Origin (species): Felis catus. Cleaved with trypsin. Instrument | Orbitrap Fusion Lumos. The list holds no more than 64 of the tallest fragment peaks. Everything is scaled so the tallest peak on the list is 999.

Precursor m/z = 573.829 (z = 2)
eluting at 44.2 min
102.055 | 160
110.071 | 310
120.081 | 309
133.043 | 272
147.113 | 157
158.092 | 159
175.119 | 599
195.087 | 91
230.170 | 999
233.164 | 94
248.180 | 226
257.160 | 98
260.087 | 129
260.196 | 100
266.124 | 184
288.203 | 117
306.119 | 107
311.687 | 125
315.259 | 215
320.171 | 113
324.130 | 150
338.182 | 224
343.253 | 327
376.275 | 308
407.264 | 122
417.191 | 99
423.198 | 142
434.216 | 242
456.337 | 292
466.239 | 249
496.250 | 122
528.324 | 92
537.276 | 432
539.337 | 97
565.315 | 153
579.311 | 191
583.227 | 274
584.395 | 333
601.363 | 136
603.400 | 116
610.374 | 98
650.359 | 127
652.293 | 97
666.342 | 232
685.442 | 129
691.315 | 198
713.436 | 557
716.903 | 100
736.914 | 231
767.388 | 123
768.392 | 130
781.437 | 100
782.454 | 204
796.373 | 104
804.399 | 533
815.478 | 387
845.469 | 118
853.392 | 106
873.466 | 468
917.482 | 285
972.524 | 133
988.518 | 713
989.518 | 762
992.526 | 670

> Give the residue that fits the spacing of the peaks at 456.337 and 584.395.
The residue mass of glutamine (Q) is 128.059, which matches the gap of 128.058.

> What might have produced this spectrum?
[TMT6plex]-LLQEC[Carbamidomethyl]VR
Confidence: very strong, 99%

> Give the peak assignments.
175.119 = y1 | 434.216 = y3 | 691.315 = y5 | 804.399 = y6 | 343.253 = b1 | 456.337 = b2 | 584.395 = b3 | 713.436 = b4 | 873.466 = b5 | 158.092 = y1-NH3 | 257.160 = y2-NH3 | 417.191 = y3-NH3 | 315.259 = a1 | 685.442 = a4 | 845.469 = a5 | 565.315 = prec-NH3++ | 102.055 = immonium E | 133.043 = immonium C(cam) | 230.170 = whole tag

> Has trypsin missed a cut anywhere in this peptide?
None present.

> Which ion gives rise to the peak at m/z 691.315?
The ion y5 gives the peak at m/z 691.315; it corresponds to the last 5 residues (QECVR), charge 1+.

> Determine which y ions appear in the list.
y1, y3, y5 and y6.